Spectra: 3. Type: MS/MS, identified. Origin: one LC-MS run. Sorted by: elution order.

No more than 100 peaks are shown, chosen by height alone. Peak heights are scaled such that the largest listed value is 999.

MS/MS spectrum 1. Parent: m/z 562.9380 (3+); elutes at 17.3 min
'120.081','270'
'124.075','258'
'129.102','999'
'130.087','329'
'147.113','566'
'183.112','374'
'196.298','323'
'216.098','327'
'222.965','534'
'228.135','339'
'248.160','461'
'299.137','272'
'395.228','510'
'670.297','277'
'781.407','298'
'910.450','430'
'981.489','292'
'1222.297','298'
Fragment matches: 120.081 Imm-F, 129.102 y1-H2O, 130.087 y1-NH3, 147.113 y1, 216.098 internal NT, 228.135 b2, 248.160 y2, 395.228 y3, 781.407 y6, 910.450 y7, 981.489 y8
Peptide candidates:
  INTEM(+15.99)TAEKEEFTK (almost certain)
Backbone bonds with an ion: 7 of 13

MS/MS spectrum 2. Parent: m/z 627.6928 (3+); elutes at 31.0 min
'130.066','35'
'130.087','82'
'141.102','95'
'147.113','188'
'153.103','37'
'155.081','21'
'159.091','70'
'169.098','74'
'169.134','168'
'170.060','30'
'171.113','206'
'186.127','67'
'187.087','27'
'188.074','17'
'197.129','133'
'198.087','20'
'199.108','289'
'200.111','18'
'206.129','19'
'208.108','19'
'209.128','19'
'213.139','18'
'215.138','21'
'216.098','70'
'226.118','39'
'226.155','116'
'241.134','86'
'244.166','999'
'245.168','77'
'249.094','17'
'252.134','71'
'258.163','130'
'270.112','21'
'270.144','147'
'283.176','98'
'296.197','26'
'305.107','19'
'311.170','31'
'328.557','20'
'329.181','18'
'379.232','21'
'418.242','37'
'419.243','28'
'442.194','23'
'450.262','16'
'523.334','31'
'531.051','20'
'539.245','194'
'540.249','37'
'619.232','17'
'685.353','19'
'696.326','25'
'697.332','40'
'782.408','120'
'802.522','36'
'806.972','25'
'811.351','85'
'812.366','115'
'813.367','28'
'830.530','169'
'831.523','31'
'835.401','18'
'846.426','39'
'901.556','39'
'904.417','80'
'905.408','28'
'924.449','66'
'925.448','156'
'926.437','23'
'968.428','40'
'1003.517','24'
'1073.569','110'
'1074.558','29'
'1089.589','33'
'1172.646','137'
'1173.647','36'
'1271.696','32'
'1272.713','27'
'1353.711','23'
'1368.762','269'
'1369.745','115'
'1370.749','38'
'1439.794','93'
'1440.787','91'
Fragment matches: 130.087 y1-NH3, 147.113 y1, 171.113 a2, 199.108 b2, 200.111 b2 iso1, 226.155 y2-H2O, 244.166 y2, 245.168 y2 iso1, 252.134 b3-H2O, 270.144 b3, 296.197 internal PVV, 442.194 internal PQTD, 523.334 internal PVVAR, 539.245 internal PPQTD, 540.249 internal PPQTD iso1, 685.353 y6, 782.408 y7, 1089.589 y10
Peptide candidates:
  TPAPVVARPPLPPQTDPK (highly likely)
Backbone bonds with an ion: 7 of 17
Further peaks fit a co-eluting peptide: GGTIIDYDGSVR [z=2] - 216.098 b3, 329.181 b4, 418.242 y4, 924.449 y8

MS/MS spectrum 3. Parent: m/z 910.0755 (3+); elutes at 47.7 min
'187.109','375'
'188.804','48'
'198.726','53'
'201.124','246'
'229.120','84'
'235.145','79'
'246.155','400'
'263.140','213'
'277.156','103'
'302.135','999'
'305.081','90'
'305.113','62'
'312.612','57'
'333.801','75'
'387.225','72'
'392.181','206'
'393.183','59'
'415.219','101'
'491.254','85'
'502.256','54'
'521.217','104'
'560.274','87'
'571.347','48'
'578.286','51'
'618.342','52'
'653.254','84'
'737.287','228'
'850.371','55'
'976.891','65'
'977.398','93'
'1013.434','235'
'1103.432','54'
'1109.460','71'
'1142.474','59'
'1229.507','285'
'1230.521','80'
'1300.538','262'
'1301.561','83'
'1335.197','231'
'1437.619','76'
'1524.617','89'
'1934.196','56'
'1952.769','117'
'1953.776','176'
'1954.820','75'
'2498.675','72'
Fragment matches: 187.109 b2, 201.124 internal DI-CO, 229.120 internal DI, 235.145 internal YV-CO, 246.155 y2, 263.140 internal YV, 277.156 internal IY, 302.135 b3, 387.225 a4, 392.181 internal DIY, 393.183 internal DIY iso1, 415.219 b4, 521.217 y4, 560.274 b5-H2O, 578.286 b5, 653.254 internal PSEDSH, 737.287 y6, 850.371 y7, 976.891 y17²⁺, 977.398 y17²⁺ iso1, 1013.434 y8, 1142.474 y9, 1229.507 y10, 1230.521 y10 iso1, 1300.538 y11, 1437.619 y12, 1524.617 y13, 1952.769 y17, 1953.776 y17 iso1
Peptide candidates:
  SVDIYVVPSEDSHASEYITDC(+57.02)DAR (almost certain)
Backbone bonds with an ion: 15 of 23

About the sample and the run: In terms of species, the sample is from Sordaria macrospora. The study compares the proteomes of wild-type Sordaria macrospora sexual spores (ascospores) and vegetative mycelium to understand spore stress resistance. Three biological replicates per stage were analysed by label-free quantitative LC-MS after gel fractionation of each sample. Mycelium (liquid SWG, 4 days) or ascospores (solid SWG, 9-12 days) ground in liquid nitrogen, lysed; 12% SDS-PAGE lanes cut into 6 slices, in-gel digestion, C18 STAGE tips; nanoLC C18 on Q Exactive HF, data-dependent top-10 HCD. Conditions of this sample: genotype: wild type; medium: SWG medium. The proteins had been digested by trypsin. The peptide ions were fragmented by HCD; the mass spectrometer was Q Exactive HF.